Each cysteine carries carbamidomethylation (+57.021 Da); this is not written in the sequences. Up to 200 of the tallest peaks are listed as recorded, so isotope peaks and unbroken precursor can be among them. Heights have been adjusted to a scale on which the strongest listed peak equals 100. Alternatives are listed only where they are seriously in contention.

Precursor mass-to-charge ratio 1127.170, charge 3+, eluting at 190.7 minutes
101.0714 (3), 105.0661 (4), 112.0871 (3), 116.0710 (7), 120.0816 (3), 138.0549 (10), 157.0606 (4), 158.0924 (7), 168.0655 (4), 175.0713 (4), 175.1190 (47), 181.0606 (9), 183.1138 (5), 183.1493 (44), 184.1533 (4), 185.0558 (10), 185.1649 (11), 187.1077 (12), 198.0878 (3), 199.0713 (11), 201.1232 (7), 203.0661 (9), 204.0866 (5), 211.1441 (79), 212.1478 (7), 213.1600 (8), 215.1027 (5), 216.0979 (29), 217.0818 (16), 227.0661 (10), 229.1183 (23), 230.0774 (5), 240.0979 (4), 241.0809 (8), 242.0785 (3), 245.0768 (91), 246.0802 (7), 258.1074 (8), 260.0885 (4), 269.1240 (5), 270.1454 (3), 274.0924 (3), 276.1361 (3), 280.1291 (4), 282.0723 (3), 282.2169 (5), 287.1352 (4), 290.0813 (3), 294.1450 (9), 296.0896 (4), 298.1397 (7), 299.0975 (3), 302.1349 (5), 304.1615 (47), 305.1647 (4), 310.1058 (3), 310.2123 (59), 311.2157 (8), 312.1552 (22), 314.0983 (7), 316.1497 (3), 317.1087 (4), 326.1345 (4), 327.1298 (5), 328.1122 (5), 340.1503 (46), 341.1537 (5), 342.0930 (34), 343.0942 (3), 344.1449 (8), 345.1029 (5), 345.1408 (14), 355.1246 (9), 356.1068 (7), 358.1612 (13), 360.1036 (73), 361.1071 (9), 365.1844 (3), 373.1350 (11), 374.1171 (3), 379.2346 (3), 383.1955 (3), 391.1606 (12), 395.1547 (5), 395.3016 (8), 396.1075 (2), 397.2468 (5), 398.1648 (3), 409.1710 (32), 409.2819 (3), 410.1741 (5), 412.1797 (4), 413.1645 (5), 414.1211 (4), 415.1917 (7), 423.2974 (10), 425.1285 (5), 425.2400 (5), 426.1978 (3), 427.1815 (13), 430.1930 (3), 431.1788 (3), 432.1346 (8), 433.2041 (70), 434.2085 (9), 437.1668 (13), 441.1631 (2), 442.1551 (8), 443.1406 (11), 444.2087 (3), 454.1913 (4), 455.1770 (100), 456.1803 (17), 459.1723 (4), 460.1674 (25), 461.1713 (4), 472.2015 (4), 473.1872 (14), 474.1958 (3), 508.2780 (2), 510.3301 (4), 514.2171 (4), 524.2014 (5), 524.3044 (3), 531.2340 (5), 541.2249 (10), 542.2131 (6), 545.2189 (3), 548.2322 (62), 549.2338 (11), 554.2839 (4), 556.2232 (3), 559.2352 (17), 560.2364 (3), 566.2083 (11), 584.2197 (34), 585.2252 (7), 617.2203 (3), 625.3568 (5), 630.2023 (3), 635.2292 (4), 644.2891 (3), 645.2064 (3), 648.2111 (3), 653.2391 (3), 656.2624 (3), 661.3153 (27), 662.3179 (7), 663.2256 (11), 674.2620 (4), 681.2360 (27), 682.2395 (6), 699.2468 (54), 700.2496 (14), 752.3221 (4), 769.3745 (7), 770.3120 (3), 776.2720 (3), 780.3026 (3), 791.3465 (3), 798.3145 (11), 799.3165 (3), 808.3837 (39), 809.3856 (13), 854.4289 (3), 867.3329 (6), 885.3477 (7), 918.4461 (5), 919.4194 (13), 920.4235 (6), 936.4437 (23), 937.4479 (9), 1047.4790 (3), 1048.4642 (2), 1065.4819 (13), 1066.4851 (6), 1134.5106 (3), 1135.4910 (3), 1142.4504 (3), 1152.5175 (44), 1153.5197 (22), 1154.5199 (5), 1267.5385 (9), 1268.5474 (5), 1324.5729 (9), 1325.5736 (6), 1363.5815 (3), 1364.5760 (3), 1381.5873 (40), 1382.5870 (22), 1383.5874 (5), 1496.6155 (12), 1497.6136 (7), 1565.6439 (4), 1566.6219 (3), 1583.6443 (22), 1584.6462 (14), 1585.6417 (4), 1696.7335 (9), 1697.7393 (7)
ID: Q[+0.9840]DLDEDVSQEDVPLVISDGGDSEQFIDEER (99%)
Protein match: Salivary acidic proline-rich phosphoprotein 1/2 (PRH1, P02810); Species: Homo sapiens; Observed mass: 3378.488 Da; Order taken from the database: Q1-D2, E5-V15
Peaks accounted for:
  175.1190 y1
  304.1615 y2
  433.2041 y3
  548.2322 y4
  661.3153 y5
  808.3837 y6
  936.4437 y7
  1065.4819 y8
  1152.5175 y9
  1267.5385 y10
  1324.5729 y11
  1381.5873 y12
  1496.6155 y13
  1583.6443 y14
  1696.7335 y15
  245.0768 b2
  358.1612 b3
  473.1872 b4
  158.0924 y1-NH3
  287.1352 y2-NH3
  415.1917 y3-H2O
  644.2891 y5-NH3
  919.4194 y7-NH3
  1047.4790 y8-H2O
  1048.4642 y8-NH3
  1134.5106 y9-H2O
  1135.4910 y9-NH3
  1363.5815 y12-H2O
  1565.6439 y14-H2O
  1566.6219 y14-NH3
  227.0661 b2-H2O
  340.1503 b3-H2O
  455.1770 b4-H2O
  584.2197 b5-H2O
  699.2468 b6-H2O
  798.3145 b7-H2O
  885.3477 b8-H2O
  1142.4504 b10-H2O
  217.0818 a2
  175.0713 int. SD-CO
  183.1138 int. IS-H2O
  183.1493 int. PL-CO
  185.0558 int. SD-H2O
  185.1649 int. LV-CO
  187.1077 int. VS
  198.0878 int. SQ-H2O
  201.1232 int. IS
  203.0661 int. SD
  211.1441 int. PL
  213.1600 int. LV
  215.1027 int. DV
  216.0979 int. SQ
  229.1183 int. DL
  230.0774 int. DGG
  240.0979 int. QE-H2O
  242.0785 int. SDG-H2O
  258.1074 int. QE
  260.0885 int. SDG
  276.1361 int. QF
  298.1397 int. ISD-H2O
  302.1349 int. DVS
  310.2123 int. VPL
  312.1552 int. DVP
  316.1497 int. ISD
  317.1087 int. SDGG
  327.1298 int. SQE-H2O
  342.0930 int. DED-H2O
  344.1449 int. DLD
  345.1029 int. DGGD
  345.1408 int. SQE
  355.1246 int. QED-H2O
  356.1068 int. DEE-H2O
  360.1036 int. DED
  373.1350 int. QED
  374.1171 int. DEE
  409.2819 int. VPLV
  423.2974 int. PLVI
  425.2400 int. DVPL
  430.1930 int. DVSQ
  431.1788 int. EDVS
  444.2087 int. VSQE
  459.1723 int. DEDV
  460.1674 int. SQED
  472.2015 int. QEDV
  510.3301 int. PLVIS
  625.3568 int. PLVISD
  101.0714 imm Q
  112.0871 imm R-NH3
  120.0816 imm F
  184.1533 int. PL-CO M+1
  212.1478 int. PL M+1
  246.0802 b2 M+1
  305.1647 y2 M+1
  311.2157 int. VPL M+1
  341.1537 b3-H2O M+1
  343.0942 int. DED-H2O M+1
  361.1071 int. DED M+1
  434.2085 y3 M+1
  456.1803 b4-H2O M+1
  461.1713 int. SQED M+1
  549.2338 y4 M+1
  585.2252 b5-H2O M+1
  662.3179 y5 M+1
  700.2496 b6-H2O M+1
  799.3165 b7-H2O M+1
  809.3856 y6 M+1
  920.4235 y7-NH3 M+1
  937.4479 y7 M+1
  1066.4851 y8 M+1
  1153.5197 y9 M+1
  1154.5199 y9 M+2
  1268.5474 y10 M+1
  1325.5736 y11 M+1
  1364.5760 y12-H2O M+1
  1382.5870 y12 M+1
  1383.5874 y12 M+2
  1497.6136 y13 M+1
  1584.6462 y14 M+1
  1585.6417 y14 M+2
  1697.7393 y15 M+1

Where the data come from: Sampled organism(s): Homo sapiens. Sample details: material: induced sputum supernatant. Spectra were acquired by HCD fragmentation.